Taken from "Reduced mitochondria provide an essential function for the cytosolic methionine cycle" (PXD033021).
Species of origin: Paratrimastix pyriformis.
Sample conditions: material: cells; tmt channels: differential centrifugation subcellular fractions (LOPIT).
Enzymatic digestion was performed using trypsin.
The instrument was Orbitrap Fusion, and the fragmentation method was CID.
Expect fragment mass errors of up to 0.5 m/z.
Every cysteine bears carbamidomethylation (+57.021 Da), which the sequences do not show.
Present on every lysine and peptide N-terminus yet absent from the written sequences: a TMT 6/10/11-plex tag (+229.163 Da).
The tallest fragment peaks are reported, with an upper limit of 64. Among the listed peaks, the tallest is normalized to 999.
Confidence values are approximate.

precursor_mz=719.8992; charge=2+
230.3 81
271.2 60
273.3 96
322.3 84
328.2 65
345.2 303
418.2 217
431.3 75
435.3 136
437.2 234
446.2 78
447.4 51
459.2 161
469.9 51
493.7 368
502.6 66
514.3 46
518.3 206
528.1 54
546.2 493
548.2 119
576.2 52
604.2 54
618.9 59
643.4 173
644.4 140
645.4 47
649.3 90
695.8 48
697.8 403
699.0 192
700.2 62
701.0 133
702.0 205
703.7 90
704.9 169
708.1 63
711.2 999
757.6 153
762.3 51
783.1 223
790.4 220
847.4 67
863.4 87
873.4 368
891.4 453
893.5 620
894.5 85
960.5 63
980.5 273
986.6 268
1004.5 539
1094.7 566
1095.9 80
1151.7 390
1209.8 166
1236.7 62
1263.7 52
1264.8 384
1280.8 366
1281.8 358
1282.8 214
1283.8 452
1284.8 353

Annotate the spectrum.
y3+ +FLR = 435.3, y5+ +TI = 649.3, y7+ +PF = 893.5, y8+ +S = 980.5, y9+ +N = 1094.7, b1+ +D = 345.2, b2+ +N = 459.2, b3+ +S = 546.2, b4+ +P = 643.4, b5+ +F = 790.4, b6+ +T = 891.4, b7+ +I = 1004.5, b8+ +F = 1151.7, b9+ +L = 1264.8, y2-NH3+ = 271.2, y3-NH3+ = 418.2, b3-H2O+ = 528.1, b6-H2O+ = 873.4, b7-H2O+ = 986.6, a2+ = 431.3, a3+ = 518.3, a5+ = 762.3, a6+ = 863.4, a9+ = 1236.7, y4+ or y9++ = 548.2, precursor-H2O++ = 711.2, y7+ isotope = 894.5, y9+ isotope = 1095.9

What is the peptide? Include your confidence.
DNSPFTIFLR
Conf.: high
Lower-ranked matches: none in contention